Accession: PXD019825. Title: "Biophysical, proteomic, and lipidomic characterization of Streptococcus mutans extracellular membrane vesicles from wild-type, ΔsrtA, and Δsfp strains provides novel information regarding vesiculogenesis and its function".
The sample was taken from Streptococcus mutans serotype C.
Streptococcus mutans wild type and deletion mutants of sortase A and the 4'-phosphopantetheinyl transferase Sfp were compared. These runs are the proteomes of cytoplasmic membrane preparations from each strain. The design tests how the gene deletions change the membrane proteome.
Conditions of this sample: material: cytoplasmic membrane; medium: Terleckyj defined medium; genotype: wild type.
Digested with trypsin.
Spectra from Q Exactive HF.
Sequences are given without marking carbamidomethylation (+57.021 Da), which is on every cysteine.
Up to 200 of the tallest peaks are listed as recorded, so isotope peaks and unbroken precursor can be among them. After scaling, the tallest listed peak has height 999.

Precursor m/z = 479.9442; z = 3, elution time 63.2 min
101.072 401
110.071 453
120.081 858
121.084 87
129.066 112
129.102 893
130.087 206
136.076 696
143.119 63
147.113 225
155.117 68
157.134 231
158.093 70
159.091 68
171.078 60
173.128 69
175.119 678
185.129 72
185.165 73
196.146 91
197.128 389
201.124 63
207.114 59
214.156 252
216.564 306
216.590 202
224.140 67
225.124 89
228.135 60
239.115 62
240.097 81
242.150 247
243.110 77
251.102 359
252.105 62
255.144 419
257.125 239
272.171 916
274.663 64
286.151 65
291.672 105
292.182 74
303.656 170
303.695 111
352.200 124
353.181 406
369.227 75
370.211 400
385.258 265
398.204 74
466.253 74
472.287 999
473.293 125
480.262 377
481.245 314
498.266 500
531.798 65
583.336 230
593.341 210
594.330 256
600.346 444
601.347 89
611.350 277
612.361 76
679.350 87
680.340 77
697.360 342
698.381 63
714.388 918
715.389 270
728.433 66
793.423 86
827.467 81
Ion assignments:
175.119,y(1)
272.171,y(2)
385.258,y(3)
472.287,y(4)
600.346,y(5)
714.388,y(6)
827.467,y(7)
242.150,b(2)
370.211,b(3)
498.266,b(4)
611.350,b(5)
158.093,y(1)-NH3
255.144,y(2)-NH3
228.135,y(4)-NH3(2+)
291.672,y(5)-H2O(2+)
697.360,y(6)-NH3
224.140,b(2)-H2O
225.124,b(2)-NH3
352.200,b(3)-H2O
353.181,b(3)-NH3
593.341,b(5)-H2O
101.072,a(1)
214.156,a(2)
173.128,int SI-CO
201.124,int SI
243.110,int NQ
257.125,int QQ
473.293,y(4) iso1
601.347,y(5) iso1
715.389,y(6) iso1
Hits:
1) QIQQILNQSIPR (0.99)
Error: +0.6 ppm; Backbone bonds with an ion: 10 of 11; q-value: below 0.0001; Precursor neutral mass: 1436.811 Da